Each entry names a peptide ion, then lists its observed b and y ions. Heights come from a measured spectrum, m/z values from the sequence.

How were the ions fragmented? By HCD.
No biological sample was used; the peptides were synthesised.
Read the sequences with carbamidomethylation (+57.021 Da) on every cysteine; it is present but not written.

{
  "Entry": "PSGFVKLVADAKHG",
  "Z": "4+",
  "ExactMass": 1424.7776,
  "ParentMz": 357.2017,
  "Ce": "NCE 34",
  "masses": [185.092, 206.619, 213.098, 242.114, 264.132, 299.651, 341.193, 349.185, 365.218, 389.182, 412.230, 414.753, 469.775, 488.250, 519.309, 527.257, 598.294, 616.345, 697.363, 729.429, 810.447, 938.542],
  "heights": [17, 65, 100, 25, 4, 3, 25, 3, 4, 25, 15, 3, 5, 10, 2, 10, 21, 4, 9, 2, 7, 2],
  "label": ["b2", "y4^2", "y2", "b3", "y5^2", "y6^2", "y3", "y7^2", "b7^2", "b4", "y4", "b8^2", "y9^2", "b5", "y10^2", "y5", "y6", "b6", "y7", "b7", "y8", "y9"]
}

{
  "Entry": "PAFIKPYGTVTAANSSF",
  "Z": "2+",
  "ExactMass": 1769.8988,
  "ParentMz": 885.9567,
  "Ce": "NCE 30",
  "masses": [166.086, 169.097, 253.118, 316.166, 340.150, 429.250, 454.193, 525.230, 537.803, 557.345, 588.327, 596.267, 623.845, 659.364, 697.315, 716.385, 759.901, 803.417, 817.461, 874.482, 975.530, 1074.598, 1175.646, 1214.569, 1246.683, 1317.720, 1342.664, 1431.763],
  "heights": [26, 41, 28, 100, 14, 47, 10, 6, 8, 24, 27, 3, 19, 19, 7, 13, 15, 5, 7, 6, 16, 27, 18, 11, 25, 29, 11, 12],
  "label": ["y1", "b2", "y2", "b3", "y3", "b4", "y4", "y5", "b10^2", "b5", "b11^2", "y6", "b12^2", "b13^2", "y7", "b14^2", "b15^2", "b16^2", "b7", "b8", "b9", "b10", "b11", "y12", "b12", "b13", "y13", "b14"]
}

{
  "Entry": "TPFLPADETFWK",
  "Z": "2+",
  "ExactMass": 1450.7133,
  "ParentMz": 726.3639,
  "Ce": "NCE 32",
  "masses": [147.113, 199.108, 333.192, 346.176, 459.260, 480.261, 497.237, 581.308, 710.351, 825.378, 896.415, 993.468, 1106.552, 1253.620],
  "heights": [4, 15, 9, 53, 14, 7, 14, 8, 5, 6, 6, 100, 14, 10],
  "label": ["y1", "b2", "y2", "b3", "b4", "y3", "y8^2", "y4", "y5", "y6", "y7", "y8", "y9", "y10"]
}

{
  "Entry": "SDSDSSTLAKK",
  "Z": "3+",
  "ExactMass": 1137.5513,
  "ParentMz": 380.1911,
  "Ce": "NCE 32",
  "masses": [147.113, 203.066, 230.168, 275.208, 280.692, 290.098, 324.208, 346.245, 367.724, 405.125, 425.237, 459.329, 468.753, 526.267, 560.377, 647.409, 734.441, 849.468],
  "heights": [36, 100, 3, 34, 3, 11, 4, 45, 11, 4, 7, 32, 11, 3, 25, 27, 37, 14],
  "label": ["y1", "b2", "y4^2", "y2", "y5^2", "b3", "y6^2", "y3", "y7^2", "b4", "y8^2", "y4", "y9^2", "y10^2", "y5", "y6", "y7", "y8"]
}